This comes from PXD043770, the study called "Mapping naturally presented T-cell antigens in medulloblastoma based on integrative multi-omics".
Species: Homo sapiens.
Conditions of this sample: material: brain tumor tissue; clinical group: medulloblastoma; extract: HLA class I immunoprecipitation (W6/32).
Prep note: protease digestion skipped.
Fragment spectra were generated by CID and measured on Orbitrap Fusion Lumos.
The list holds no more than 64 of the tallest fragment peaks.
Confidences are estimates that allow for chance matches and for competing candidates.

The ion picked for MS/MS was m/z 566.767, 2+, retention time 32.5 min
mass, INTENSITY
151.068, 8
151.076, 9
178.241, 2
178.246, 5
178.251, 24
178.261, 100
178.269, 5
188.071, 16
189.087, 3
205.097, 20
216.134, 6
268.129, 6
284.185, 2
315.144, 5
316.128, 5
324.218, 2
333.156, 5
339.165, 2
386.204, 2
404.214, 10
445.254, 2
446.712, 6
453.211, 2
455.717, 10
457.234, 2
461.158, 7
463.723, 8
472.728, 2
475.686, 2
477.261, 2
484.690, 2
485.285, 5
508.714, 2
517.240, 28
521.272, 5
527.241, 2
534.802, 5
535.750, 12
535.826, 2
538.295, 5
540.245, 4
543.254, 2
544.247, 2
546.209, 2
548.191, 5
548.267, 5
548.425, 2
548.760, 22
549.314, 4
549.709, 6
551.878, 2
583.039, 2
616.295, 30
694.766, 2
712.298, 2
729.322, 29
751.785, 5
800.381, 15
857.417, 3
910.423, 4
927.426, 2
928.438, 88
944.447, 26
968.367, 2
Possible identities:
1. TSSKPDPSQW (99%)
PTMs: none
Protein: Transforming acidic coiled-coil-containing protein 1 (TACC1, O75410)
Protein positions: 380-389
Observed mass: 1131.519 Da
Residues whose order the peaks leave open: T1-S2, P5-D6, P7-S8
Explained peaks: [(189.087, "b2"), (205.097, "y1"), (216.134, "SK internal"), (315.144, "y2-H2O"), (316.128, "y2-NH3"), (333.156, "y2"), (386.204, "b4-H2O"), (404.214, "b4"), (455.717, "b9-H2O^2"), (463.723, "y8-H2O^2"), (472.728, "y8^2"), (517.240, "y4"), (616.295, "b6"), (712.298, "y6-NH3"), (729.322, "y6"), (800.381, "b8"), (857.417, "y7"), (910.423, "b9-H2O"), (927.426, "y8-NH3"), (928.438, "b9"), (944.447, "y8")]